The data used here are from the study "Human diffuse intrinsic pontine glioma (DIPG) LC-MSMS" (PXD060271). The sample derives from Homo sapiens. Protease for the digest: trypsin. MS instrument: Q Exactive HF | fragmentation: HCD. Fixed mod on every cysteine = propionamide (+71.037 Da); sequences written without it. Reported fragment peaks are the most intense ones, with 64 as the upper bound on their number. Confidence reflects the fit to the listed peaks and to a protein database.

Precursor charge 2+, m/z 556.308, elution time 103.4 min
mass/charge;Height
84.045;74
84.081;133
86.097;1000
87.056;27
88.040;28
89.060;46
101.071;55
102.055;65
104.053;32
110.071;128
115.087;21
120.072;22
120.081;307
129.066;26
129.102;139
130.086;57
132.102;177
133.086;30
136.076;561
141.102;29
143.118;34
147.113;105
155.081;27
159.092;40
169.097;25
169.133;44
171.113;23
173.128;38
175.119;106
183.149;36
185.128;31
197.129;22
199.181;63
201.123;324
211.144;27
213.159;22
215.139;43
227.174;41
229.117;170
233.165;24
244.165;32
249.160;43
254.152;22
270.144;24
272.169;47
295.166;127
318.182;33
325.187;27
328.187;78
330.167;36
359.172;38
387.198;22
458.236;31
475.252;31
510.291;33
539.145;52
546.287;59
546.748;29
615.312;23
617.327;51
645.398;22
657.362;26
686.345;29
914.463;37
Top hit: DIVFAASLYL - confident
Theoretical neutral mass: 1110.5961 Da
Cleavages seen: 7 of 9
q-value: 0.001
Neutral mass: 1110.601 Da
Order not shown by the fragments: D1-I2, S7-L8
Annotated peaks:
mz,ion
86.097,L/I immonium
136.076,Y immonium
201.123,a2
120.081,F immonium
132.102,y1
229.117,b2
295.166,y2
328.187,b3
546.287,b5
617.327,b6
318.182,int. VFA
475.252,b4
686.345,b7-H2O
88.040,a1
213.159,int. IV